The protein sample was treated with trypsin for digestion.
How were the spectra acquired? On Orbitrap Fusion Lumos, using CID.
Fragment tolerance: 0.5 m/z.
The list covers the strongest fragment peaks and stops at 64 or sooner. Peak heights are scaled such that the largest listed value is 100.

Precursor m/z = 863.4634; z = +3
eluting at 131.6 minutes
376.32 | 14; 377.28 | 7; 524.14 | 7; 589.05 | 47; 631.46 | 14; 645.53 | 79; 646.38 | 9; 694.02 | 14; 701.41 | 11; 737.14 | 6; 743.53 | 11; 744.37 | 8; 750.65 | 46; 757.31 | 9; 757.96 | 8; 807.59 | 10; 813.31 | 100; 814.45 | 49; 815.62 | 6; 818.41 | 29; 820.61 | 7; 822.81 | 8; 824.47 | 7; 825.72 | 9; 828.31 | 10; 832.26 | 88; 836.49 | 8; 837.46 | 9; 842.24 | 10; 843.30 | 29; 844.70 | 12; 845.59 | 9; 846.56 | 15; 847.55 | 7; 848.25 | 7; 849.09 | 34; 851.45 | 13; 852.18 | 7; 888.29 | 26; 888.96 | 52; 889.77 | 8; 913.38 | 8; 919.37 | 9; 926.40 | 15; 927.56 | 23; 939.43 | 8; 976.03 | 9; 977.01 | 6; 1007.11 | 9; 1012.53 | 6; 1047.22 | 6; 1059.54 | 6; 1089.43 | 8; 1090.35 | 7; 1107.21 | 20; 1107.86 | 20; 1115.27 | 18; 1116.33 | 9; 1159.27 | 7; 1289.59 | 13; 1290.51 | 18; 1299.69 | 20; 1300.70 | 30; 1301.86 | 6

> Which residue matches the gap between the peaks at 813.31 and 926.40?
The peaks are 113.09 apart, matching leucine or isoleucine (L/I) with residue mass 113.08.

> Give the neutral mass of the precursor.
That works out to 2587.368 Da: (m/z − 1.00728) × 3.

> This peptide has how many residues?
Residue count: 19.

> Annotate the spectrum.
813.31 is y(7), 832.26 is b(11)^2+, 645.53 is b(8)^2+, 888.96 is b(12)^2+, 814.45 is y(7) isotope, 589.05 is b(7)^2+, 750.65 is b(10)^2+, 1299.69 is y(11), 926.40 is y(8), 694.02 is b(9)^2+, 1289.59 is b(8), 919.37 is b(5), 822.81 is b(11)-H2O^2+, 1089.43 is y(9), 524.14 is b(6)^2+

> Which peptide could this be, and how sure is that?
1) [+229.1629]-EEFFHQELPLYIPPPIFSR, probability 0.99

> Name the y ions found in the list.
y7, y8, y9 and y11.

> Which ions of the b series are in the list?
b5, b6, b7, b8, b9, b10, b11 and b12.

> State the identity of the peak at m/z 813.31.
m/z 813.31 corresponds to y(7), i.e. the last 7 residues (PPPIFSR), charge 1+.